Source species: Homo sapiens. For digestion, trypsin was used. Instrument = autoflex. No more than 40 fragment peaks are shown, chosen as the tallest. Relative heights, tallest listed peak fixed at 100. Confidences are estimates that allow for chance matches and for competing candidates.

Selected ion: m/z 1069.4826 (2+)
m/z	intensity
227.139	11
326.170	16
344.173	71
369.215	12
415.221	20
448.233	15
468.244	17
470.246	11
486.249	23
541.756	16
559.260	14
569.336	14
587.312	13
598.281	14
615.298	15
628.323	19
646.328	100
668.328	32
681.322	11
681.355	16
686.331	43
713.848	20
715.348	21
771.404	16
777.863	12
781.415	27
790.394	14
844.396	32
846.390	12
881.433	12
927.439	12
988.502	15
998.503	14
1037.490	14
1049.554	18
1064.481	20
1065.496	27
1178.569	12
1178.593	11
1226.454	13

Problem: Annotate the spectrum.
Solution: 448.233: y3+ | 646.328: y5+ | 1226.454: y9+ | 344.173: b3+ | 415.221: b4+ | 486.249: b5+ | 615.298: b6+ | 686.331: b7+ | 1049.554: b10+ | 628.323: y5-H2O+ | 715.348: y6-H3PO4+ | 844.396: y7-H3PO4+ | 777.863: y13-H3PO4++ | 326.170: b3-H2O+ | 468.244: b5-H2O+ | 668.328: b7-H2O+ | 781.415: b8-H2O+ | 1178.593: b11-H2O+

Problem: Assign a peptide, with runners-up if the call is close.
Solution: TIEAAEALLHM(+15.99)ES(+79.97)PTC(+57.02)LR [near certain]

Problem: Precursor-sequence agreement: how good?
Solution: theoretical_mz=1069.4865; error=-3.7 ppm.

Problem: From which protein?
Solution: ETS-related transcription factor Elf-2 (ELF2, Q15723), residues 95 to 112.

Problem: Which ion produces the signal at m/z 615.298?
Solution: mz=615.298; ion=b6+; description=the first 6 residues (TIEAAE), charge 1+